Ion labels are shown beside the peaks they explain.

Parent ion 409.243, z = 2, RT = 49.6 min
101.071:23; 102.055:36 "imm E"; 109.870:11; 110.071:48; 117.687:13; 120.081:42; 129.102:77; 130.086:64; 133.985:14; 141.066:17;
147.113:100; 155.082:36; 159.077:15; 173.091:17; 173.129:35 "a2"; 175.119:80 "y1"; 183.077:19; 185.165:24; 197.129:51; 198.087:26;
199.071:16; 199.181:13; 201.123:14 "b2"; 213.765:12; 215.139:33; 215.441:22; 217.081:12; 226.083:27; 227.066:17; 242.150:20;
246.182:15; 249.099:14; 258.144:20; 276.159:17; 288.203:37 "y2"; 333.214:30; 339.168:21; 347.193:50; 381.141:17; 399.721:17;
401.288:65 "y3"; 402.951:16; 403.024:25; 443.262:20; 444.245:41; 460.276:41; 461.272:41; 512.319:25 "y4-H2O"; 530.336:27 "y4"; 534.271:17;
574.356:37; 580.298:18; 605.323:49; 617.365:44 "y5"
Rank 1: VTSELLR
Reliability: moderate, 65%
Close rivals: TVSELLR (very low, 5%); TVSEILR (very low, 5%)
Precursor neutral mass: 816.471 Da

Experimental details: The origin of the sample is Sus scrofa domesticus. The digesting enzyme was trypsin. Fragmentation was carried out by HCD, with Q Exactive HF as the instrument.